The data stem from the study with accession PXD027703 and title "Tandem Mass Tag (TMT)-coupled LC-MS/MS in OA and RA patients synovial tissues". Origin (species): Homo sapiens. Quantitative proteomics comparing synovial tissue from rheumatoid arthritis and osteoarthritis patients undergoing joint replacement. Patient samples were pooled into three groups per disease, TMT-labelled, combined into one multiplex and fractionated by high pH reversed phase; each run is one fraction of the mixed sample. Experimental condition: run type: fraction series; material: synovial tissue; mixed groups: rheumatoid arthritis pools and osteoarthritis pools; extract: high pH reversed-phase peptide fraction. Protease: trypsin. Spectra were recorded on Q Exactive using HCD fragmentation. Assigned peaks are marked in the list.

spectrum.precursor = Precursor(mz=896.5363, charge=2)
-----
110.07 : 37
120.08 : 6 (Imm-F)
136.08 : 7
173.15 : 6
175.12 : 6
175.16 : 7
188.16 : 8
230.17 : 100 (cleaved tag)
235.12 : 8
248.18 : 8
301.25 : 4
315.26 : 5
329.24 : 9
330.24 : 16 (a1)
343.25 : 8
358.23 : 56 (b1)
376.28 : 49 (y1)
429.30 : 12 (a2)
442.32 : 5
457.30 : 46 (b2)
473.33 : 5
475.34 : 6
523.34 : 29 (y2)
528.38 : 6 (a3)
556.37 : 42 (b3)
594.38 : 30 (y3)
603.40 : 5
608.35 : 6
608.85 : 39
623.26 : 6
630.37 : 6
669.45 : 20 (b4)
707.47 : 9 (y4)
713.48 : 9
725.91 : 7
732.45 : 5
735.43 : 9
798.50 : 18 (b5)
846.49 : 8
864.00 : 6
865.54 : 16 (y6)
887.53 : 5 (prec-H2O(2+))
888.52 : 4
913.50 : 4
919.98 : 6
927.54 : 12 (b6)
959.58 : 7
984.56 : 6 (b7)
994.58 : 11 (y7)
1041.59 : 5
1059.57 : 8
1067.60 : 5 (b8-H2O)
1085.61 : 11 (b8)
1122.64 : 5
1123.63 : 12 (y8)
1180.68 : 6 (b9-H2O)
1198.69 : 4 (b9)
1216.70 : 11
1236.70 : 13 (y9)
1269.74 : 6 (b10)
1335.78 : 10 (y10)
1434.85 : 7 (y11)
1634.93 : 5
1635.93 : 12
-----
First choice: [TMT6plex]-QVVLEEGTIAFK[TMT6plex]
Confidence: 0.99
Explained intensity: 65%; Source protein: Platelet glycoprotein 4 (CD36, P16671); Protein positions: 41-52; Species: Homo sapiens; Order taken from the database: none